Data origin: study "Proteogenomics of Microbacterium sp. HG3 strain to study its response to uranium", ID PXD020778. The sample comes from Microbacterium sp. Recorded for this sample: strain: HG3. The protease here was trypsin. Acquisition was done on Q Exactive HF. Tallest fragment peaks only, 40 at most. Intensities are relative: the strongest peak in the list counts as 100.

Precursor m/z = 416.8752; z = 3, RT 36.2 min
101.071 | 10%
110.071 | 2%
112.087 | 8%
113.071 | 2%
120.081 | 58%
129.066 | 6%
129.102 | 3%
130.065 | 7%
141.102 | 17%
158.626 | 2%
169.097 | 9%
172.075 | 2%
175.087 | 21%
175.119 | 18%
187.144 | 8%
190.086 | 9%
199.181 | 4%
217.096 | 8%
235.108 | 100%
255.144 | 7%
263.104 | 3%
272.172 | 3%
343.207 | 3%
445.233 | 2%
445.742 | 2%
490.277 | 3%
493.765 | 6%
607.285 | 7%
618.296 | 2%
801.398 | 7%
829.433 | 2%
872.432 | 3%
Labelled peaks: 175.119 y1 +R, 272.172 y2 +P, 343.207 y3 +A, 490.277 y4 +F, 445.233 y8++, 493.765 y9++ +P, 263.104 b2 +DF, 255.144 y2-NH3, 801.398 y7-NH3, 872.432 y8-NH3, 235.108 a2, 101.071 int AG-CO, 129.066 int AG, 141.102 int PA-CO, 169.097 int PA, 112.087 imm R-NH3, 120.081 imm F
Possible identities: {"DFPAGDRFAPR": 0.99}
PTMs: none | Formula: C56H81N17O16 | Monoisotopic mass: 1247.6047 Da | Mass error: -0.8 ppm | Backbone bonds with an ion: 6 of 10 | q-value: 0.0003